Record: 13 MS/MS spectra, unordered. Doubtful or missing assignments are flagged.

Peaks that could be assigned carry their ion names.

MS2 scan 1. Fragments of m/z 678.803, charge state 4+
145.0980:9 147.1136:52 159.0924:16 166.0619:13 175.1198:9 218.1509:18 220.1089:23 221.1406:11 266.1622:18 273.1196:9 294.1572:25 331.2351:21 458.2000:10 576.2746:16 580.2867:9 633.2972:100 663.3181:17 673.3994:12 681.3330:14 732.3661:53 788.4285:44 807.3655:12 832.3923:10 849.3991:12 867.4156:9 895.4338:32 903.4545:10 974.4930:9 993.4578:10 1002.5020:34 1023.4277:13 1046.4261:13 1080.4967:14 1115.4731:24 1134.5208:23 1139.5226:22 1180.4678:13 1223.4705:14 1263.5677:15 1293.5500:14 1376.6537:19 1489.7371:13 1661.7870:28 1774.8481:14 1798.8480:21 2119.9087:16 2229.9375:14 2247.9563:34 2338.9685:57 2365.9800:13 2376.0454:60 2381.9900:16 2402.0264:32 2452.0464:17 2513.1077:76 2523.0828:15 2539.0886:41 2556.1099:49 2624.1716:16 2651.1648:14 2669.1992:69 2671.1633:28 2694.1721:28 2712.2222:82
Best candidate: no reliable match

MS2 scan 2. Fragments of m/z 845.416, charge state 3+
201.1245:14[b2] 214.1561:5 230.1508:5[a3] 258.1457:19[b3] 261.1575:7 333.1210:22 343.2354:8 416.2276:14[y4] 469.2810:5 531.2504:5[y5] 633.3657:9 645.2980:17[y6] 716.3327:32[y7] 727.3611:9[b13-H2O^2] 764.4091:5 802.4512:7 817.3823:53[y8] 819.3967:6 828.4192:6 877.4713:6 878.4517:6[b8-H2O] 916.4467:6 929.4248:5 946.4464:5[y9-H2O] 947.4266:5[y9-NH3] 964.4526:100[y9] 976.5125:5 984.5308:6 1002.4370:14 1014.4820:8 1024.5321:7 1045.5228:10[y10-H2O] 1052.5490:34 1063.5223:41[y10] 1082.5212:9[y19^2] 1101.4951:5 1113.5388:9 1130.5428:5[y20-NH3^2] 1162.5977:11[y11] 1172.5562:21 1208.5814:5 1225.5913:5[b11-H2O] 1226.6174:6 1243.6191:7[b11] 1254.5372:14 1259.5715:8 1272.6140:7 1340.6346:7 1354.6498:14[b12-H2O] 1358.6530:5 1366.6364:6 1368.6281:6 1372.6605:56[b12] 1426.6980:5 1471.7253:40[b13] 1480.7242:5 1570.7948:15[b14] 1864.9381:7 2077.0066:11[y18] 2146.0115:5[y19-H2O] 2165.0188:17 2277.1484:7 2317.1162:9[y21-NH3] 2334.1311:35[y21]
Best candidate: SLGISPFH[Carbamidomethyl]EFAEVVFTANDSGPR 0.65; alternatively SLGISPFHE[Carbamidomethyl]FAEVVFTANDSGPR 0.05
Positional isomers that this scan does not fully resolve.

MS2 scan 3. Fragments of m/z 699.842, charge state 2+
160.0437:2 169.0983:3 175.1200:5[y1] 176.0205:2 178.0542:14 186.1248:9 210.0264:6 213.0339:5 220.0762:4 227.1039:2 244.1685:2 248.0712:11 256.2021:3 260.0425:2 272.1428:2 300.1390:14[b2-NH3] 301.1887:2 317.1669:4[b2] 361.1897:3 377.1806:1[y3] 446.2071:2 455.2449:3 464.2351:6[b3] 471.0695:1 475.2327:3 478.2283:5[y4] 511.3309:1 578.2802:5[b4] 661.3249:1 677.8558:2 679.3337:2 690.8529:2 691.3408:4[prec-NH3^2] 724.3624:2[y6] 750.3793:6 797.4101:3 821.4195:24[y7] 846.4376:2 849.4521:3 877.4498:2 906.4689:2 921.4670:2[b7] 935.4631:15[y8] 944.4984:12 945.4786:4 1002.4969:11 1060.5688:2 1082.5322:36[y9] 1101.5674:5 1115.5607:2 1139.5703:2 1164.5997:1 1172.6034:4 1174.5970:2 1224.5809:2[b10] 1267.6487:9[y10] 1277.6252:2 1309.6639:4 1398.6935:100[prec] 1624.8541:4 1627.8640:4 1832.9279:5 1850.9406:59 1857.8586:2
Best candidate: MK[Carbamidomethyl]FNPFVTSDR 0.75

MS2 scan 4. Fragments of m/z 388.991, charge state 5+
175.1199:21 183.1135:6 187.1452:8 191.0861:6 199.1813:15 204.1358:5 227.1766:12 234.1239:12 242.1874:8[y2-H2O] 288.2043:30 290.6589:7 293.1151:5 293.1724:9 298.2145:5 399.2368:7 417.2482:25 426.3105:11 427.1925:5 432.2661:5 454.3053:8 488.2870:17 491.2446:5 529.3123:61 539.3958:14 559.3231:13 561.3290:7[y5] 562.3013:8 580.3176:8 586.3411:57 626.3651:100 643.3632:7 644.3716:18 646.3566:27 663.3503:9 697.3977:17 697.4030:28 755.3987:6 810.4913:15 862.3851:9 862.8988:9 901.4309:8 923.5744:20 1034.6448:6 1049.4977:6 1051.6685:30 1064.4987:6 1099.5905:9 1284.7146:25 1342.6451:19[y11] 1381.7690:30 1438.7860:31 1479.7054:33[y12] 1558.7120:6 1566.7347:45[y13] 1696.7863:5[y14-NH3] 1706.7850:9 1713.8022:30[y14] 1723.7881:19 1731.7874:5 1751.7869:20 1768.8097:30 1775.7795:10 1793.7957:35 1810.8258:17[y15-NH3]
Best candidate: LNFSHGTHEYH[Carbamidomethyl]AETIK 0.30

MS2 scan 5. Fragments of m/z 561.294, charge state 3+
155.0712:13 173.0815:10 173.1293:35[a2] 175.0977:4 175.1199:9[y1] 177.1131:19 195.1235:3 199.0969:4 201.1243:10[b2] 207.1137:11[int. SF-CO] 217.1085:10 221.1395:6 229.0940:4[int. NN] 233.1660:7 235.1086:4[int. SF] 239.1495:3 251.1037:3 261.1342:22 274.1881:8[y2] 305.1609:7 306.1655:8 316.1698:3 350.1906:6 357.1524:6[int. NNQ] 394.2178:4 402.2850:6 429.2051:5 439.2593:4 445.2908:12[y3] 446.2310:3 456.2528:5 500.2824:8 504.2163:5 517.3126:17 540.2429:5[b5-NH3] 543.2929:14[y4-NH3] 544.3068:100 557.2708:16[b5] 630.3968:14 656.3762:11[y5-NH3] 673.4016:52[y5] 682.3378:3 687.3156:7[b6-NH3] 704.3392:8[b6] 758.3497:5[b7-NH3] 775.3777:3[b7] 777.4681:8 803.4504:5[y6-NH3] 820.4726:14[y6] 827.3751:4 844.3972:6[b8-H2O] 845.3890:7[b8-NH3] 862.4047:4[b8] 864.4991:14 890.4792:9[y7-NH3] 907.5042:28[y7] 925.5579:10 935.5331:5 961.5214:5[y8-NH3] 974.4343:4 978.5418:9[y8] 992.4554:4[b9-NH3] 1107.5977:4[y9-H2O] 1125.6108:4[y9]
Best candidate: SLNNQFASFIDK[Carbamyl]VR 0.90
Theoretical neutral mass: 1680.8584 Da; Bonds covered: 9 of 13; Organism: Homo sapiens

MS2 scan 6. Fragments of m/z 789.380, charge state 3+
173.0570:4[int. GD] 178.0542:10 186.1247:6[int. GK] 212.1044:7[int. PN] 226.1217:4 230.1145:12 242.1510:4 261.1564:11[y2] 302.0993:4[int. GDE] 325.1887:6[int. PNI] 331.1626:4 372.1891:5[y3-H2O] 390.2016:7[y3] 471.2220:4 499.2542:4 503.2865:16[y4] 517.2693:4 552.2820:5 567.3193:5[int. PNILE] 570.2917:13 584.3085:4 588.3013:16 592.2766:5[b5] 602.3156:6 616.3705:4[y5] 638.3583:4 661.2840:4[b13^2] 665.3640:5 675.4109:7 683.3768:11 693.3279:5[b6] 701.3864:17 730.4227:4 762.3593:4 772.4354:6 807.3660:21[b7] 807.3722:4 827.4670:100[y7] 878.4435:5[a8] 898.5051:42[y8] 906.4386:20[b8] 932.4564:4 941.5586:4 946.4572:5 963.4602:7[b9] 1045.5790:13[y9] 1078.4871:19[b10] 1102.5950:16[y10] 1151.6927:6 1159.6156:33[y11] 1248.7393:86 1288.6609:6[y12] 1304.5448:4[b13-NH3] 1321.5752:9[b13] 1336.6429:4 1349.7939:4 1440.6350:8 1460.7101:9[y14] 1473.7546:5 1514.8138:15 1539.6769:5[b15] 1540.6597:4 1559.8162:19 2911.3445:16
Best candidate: [Carbamidomethyl]-YGKDATNVGDEGGFAPNILENK 0.55; alternatively YGK[Carbamidomethyl]DATNVGDEGGFAPNILENK 0.15
Positional isomers that this scan does not fully resolve.

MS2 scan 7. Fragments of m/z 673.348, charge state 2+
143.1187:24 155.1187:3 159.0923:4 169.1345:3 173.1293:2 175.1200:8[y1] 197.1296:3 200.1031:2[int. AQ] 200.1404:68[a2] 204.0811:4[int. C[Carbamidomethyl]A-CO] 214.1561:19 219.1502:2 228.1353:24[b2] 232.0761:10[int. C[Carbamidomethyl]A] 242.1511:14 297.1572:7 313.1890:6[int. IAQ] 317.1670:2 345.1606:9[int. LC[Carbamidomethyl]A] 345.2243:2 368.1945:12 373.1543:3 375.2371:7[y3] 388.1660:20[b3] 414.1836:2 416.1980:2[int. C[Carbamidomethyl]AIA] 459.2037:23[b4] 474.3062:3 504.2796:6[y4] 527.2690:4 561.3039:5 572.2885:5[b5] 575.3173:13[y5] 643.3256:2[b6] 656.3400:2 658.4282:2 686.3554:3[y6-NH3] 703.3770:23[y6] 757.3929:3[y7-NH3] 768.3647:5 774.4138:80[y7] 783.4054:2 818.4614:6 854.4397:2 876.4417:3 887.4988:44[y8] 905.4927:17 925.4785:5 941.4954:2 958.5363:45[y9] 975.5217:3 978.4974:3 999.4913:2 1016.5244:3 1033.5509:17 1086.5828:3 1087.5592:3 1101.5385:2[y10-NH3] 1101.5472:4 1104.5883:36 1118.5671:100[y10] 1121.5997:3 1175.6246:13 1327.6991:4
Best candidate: [Carbamidomethyl]-GLC[Carbamidomethyl]AIAQAESLR 0.70

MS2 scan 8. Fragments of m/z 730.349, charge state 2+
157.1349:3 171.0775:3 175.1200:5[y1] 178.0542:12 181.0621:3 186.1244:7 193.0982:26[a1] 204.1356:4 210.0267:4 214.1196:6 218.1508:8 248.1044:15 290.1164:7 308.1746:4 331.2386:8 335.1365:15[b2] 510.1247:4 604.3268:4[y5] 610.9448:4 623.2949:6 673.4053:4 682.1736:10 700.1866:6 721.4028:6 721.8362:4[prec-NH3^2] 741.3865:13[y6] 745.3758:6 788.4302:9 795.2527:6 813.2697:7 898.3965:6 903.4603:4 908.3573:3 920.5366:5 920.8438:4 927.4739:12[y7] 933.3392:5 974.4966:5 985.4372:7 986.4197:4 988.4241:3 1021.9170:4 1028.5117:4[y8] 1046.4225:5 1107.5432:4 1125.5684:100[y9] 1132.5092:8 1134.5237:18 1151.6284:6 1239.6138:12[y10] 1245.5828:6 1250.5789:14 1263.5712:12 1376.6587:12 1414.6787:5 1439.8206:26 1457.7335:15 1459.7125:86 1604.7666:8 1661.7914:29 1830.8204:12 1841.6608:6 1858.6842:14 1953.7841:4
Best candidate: [Carbamidomethyl]-YNPTWHC[Carbamidomethyl]IVGR 0.80

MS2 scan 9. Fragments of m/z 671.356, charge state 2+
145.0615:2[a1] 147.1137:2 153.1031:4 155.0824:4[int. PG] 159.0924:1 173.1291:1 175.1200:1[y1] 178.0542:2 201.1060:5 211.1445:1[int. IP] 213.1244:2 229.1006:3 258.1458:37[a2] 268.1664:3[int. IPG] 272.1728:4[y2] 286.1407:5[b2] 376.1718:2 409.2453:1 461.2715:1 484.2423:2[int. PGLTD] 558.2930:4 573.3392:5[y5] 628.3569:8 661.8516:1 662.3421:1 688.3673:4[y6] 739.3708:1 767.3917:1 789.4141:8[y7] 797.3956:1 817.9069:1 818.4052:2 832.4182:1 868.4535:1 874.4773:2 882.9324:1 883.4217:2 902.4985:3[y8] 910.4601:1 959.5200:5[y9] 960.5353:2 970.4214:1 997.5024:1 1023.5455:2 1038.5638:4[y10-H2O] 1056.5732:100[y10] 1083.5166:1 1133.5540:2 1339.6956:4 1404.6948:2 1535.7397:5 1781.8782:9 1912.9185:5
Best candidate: [Carbamidomethyl]-DIPGLTDTTVPR 0.65; alternatively D[Carbamidomethyl]IPGLTDTTVPR 0.05
Positional isomers that this scan does not fully resolve.

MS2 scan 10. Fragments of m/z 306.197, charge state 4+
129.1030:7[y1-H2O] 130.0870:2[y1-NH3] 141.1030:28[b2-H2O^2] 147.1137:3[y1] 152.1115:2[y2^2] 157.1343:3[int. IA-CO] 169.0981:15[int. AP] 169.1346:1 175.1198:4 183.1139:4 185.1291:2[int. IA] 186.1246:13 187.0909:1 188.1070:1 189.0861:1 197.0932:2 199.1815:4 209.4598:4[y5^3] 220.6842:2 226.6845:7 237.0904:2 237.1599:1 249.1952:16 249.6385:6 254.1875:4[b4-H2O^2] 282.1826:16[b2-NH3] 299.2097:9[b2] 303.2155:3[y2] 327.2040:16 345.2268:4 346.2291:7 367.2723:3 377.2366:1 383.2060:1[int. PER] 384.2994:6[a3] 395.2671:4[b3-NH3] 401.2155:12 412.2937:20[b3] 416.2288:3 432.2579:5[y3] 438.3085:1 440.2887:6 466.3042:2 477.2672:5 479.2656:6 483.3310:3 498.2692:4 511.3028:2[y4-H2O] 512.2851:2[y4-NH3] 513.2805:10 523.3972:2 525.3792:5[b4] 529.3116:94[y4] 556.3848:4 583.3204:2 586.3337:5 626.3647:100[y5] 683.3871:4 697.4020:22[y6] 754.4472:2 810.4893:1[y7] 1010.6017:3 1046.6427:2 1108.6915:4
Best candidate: [Carbamidomethyl]-IKIIAPPERK 0.40; alternatively IK[Carbamidomethyl]IIAPPERK 0.30
Positional isomers that this scan does not fully resolve.

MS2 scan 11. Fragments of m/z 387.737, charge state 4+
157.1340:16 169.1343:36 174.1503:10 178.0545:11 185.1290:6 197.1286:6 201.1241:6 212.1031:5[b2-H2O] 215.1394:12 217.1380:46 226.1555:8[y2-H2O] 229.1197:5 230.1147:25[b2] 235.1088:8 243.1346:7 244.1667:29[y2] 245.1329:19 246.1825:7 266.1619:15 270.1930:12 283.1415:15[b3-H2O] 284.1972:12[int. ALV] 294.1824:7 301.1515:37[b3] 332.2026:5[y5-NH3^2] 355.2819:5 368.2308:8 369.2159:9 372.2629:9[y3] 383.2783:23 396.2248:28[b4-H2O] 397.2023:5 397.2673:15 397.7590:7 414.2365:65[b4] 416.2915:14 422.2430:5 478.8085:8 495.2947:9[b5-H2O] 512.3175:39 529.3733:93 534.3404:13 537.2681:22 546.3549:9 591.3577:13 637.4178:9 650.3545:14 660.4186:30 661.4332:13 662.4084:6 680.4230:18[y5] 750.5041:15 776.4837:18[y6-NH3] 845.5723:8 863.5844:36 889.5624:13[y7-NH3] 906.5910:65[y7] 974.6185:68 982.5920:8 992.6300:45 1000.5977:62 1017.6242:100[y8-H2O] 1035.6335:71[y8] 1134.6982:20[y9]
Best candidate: QTALVELLK[Carbamyl]HKPK 0.65; alternatively QTALVELLKHK[Carbamyl]PK 0.20
Positional isomers that this scan does not fully resolve.
Organism: Bos taurus

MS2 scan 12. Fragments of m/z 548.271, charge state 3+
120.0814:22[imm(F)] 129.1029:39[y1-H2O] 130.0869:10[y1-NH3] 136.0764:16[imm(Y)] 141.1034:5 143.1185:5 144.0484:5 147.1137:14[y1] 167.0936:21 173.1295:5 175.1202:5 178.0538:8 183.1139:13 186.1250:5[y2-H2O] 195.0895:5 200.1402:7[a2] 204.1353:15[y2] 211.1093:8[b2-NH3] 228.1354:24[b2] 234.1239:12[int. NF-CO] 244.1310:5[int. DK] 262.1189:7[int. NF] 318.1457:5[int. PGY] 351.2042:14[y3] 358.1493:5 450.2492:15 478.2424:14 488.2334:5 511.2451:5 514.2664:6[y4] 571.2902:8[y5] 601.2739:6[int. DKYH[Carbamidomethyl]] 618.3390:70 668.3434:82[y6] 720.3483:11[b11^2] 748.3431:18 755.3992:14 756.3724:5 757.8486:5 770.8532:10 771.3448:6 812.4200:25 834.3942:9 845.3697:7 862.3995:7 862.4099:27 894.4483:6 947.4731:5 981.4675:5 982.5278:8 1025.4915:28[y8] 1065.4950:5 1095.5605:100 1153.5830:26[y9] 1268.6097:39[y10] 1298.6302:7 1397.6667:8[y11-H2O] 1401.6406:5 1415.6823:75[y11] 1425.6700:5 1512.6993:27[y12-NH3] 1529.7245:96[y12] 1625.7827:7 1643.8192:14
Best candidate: INFDKYH[Carbamidomethyl]PGYFGK 0.75

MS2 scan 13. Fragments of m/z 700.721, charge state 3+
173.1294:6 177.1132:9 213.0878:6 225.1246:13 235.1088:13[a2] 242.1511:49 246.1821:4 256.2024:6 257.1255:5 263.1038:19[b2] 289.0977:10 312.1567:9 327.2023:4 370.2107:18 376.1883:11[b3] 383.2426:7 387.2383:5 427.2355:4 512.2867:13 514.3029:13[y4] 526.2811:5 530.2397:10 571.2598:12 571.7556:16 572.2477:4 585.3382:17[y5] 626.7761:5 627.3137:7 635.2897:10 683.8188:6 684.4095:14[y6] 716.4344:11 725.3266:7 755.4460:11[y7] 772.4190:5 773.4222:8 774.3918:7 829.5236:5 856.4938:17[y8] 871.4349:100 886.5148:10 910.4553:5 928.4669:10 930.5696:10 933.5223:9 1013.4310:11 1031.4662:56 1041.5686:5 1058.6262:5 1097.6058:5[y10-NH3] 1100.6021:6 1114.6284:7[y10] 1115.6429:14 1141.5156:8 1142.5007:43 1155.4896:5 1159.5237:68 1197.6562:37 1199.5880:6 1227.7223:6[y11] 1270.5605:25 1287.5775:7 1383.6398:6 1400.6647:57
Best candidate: DFLAGGVAAAISK[Carbamyl]TAVAPIER 0.40

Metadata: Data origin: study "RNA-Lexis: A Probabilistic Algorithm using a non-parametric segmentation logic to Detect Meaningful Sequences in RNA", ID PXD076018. Organism of origin: Homo sapiens. Cleavage enzyme: trypsin. The instrument in this experiment was Orbitrap Exploris 480. Processing: isotope clusters collapsed and converted to charge 1; other peaks left as measured.